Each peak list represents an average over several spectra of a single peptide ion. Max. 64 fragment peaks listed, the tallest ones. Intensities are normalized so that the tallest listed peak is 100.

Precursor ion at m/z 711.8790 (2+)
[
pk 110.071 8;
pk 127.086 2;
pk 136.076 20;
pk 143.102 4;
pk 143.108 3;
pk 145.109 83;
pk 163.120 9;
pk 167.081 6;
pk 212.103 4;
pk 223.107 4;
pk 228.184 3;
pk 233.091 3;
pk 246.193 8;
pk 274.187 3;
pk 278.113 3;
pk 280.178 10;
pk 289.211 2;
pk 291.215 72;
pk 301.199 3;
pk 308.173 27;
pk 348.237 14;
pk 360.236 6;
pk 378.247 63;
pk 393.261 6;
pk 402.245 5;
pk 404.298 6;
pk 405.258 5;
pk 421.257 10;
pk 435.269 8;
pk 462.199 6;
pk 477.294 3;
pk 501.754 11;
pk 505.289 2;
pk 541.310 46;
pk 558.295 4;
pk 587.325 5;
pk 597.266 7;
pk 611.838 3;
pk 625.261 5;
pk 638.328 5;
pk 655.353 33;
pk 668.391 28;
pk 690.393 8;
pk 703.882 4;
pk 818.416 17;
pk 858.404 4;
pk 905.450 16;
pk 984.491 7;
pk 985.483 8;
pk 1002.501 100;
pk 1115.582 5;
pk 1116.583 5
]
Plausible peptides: {"[iTRAQ4plex]-YIPSYNYSK[iTRAQ4plex]": 0.99}
Elemental formula: C62[13C]6H99N13[15N]2O18
Fragment assignments: 136.076 is Y immonium, 145.109 is whole tag, 274.187 is y(1)-NH3, 278.113 is YN internal, 280.178 is a(1), 291.215 is y(1), 308.173 is b(1), 360.236 is y(2)-H2O, 378.247 is y(2), 393.261 is a(2), 421.257 is b(2), 462.199 is PSYN internal, 501.754 is y(7)(2+), 541.310 is y(3), 558.295 is y(8)(2+), 587.325 is b(4)-H2O, 625.261 is PSYNY internal, 638.328 is y(4)-NH3, 655.353 is y(4), 818.416 is y(5), 905.450 is y(6), 984.491 is y(7)-H2O, 985.483 is y(7)-NH3, 1002.501 is y(7), 1115.582 is y(8), 1116.583 is y(8) M+1

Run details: Sample: Plasmodium falciparum. The data were collected using HCD fragmentation.